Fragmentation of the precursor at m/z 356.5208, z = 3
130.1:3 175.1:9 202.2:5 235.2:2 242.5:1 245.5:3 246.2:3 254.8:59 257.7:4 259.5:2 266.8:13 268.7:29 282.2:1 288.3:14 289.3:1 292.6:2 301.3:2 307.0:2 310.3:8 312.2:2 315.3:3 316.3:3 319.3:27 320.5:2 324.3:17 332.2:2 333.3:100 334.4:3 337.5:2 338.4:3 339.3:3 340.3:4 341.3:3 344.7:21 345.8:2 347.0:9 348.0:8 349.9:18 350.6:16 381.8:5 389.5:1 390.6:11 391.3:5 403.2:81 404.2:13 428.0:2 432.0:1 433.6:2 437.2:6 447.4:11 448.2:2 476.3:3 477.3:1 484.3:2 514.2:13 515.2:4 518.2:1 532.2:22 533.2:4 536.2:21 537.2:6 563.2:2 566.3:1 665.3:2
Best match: LHGEVEDIR
Reliability: 99%
PTMs: none
Calculated monoisotopic mass: 1066.5407 Da
Error: -0.1 ppm
Matched intensity: 60%
Backbone bonds with an ion: 5 of 8
Source protein: Vitellogenin (A0A8W8LNZ3)
Protein's organism: Magallana gigas
Measured neutral mass: 1066.541 Da
Residues the ladder does not order: L1-E4
Ions assigned:
* 333.3 = b6 2+
* 403.2 = y3
* 268.7 = b5 2+
* 532.2 = y4
* 536.2 = b5
* 324.3 = b6-H2O 2+
* 288.3 = y2
* 266.8 = y4 2+
* 514.2 = y4-H2O
* 404.2 = y3 isotope
* 447.4 = b8 2+
* 390.6 = b7 2+
* 175.1 = y1
* 437.2 = b4
* 537.2 = b5 isotope
* 202.2 = y3 2+
* 533.2 = y4 isotope
* 316.3 = y5 2+
* 665.3 = b6

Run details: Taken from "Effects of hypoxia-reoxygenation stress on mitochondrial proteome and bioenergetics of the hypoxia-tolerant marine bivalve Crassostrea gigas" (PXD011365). The sample under study is from Magallana gigas. The sample: material: gill mitochondria; extract: phosphoprotein-enriched mitochondrial proteins. Protease used: trypsin. Fragment masses are of low resolution, good to about 0.5 m/z.